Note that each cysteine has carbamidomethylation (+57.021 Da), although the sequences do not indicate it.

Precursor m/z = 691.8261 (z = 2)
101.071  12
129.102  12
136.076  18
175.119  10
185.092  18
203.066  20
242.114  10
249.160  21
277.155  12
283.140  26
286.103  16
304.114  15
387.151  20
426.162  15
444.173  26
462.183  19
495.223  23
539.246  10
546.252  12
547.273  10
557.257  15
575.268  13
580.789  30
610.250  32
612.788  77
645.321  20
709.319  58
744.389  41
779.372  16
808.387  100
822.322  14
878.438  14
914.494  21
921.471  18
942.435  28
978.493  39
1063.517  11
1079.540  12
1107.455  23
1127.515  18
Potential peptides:
- ASPGQYNEM[+15.9949]LTR - strong, 90%
Mods: oxidation on M9
Calculated mass: 1381.6296 Da
Mass error: +5.8 ppm
Matched intensity: 25%
Bond coverage: 5 of 11
From protein: Lpg1106 family Dot/Icm T4SS effector (JBJ86_13770, A0AAN5T2B1)
Taxon: Legionella pneumophila
Order not shown by the fragments: A1-S2, G4-Q5, N7-T11
Fragment matches: 101.071 (immonium Q) | 136.076 (immonium Y) | 175.119 (y1) | 580.789 (y10-64^2) | 612.788 (y10^2) | 779.372 (y6) | 878.438 (y7-64) | 942.435 (y7) | 1063.517 (y9-64) | 1127.515 (y9)

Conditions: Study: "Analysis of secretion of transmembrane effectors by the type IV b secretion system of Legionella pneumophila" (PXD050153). Sample source (organism): Legionella pneumophila. The proteins were cleaved with trypsin. For these measurements the instrument was Q Exactive and fragmentation was done by HCD.